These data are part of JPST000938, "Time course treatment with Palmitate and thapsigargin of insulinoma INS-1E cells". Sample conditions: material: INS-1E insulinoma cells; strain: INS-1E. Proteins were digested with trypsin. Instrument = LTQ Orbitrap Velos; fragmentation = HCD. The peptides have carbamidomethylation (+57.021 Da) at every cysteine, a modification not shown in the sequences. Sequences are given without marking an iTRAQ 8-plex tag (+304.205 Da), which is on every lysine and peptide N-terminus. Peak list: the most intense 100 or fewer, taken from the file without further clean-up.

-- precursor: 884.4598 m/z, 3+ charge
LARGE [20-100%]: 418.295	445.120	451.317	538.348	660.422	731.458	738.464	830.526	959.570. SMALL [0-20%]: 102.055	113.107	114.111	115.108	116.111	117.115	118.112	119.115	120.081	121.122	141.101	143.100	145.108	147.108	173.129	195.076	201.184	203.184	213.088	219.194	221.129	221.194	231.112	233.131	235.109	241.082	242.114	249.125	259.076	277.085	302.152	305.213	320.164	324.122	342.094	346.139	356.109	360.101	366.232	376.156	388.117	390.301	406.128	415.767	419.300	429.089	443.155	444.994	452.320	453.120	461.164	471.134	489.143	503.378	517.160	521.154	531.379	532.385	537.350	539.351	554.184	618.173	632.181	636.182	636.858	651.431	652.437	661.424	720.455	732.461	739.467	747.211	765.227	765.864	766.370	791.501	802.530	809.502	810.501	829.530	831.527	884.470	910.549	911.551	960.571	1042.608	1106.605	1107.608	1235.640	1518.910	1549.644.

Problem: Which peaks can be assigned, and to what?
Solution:
- 102.06: immonium E
- 113.11: reporter
- 114.11: reporter
- 115.11: reporter
- 116.11: reporter
- 117.12: reporter
- 118.11: reporter
- 119.12: reporter
- 121.12: reporter
- 221.13: int(FT-CO)
- 231.11: int(FT-H2O)
- 249.13: int(FT)
- 259.08: int(EM[Oxidation]-H2O)
- 277.09: int(EM[Oxidation])
- 302.15: int(FTA-H2O)
- 305.21: cleaved tag
- 320.16: int(FTA)
- 342.09: int(EDD-H2O)
- 360.10: int(EDD)
- 376.16: int(VEM[Oxidation])
- 388.12: int(EM[Oxidation]E-H2O)
- 390.30: a1
- 406.13: int(EM[Oxidation]E)
- 418.30: b1
- 419.30: b1 isotope
- 451.32: y1
- 452.32: y1 isotope
- 489.14: int(EEDD)
- 521.15: int(M[Oxidation]EED)
- 531.38: b2
- 532.39: b2 isotope
- 538.35: y2
- 539.35: y2 isotope
- 651.43: y3
- 652.44: y3 isotope
- 660.42: b3
- 661.42: b3 isotope
- 720.46: y4-H2O
- 731.46: b4
- 732.46: b4 isotope
- 738.46: y4
- 739.47: y4 isotope
- 802.53: a5
- 809.50: y5
- 810.50: y5 isotope
- 830.53: b5
- 831.53: b5 isotope
- 910.55: y6
- 911.55: y6 isotope
- 959.57: b6
- 960.57: b6 isotope
- 1042.61: b7-CH4SO
- 1106.61: b7
- 1107.61: b7 isotope
- 1235.64: b8

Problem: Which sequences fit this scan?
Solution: LLEAVEM[Oxidation]EEDDFTASLSK - 99%

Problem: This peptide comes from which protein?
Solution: Voltage-dependent calcium channel subunit alpha-2/delta-1 (Cacna2d1, P54290, Rattus norvegicus), residues 942 to 959.

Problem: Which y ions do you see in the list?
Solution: y1, y2, y3, y4, y5 and y6.

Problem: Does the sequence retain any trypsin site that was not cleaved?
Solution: No, none.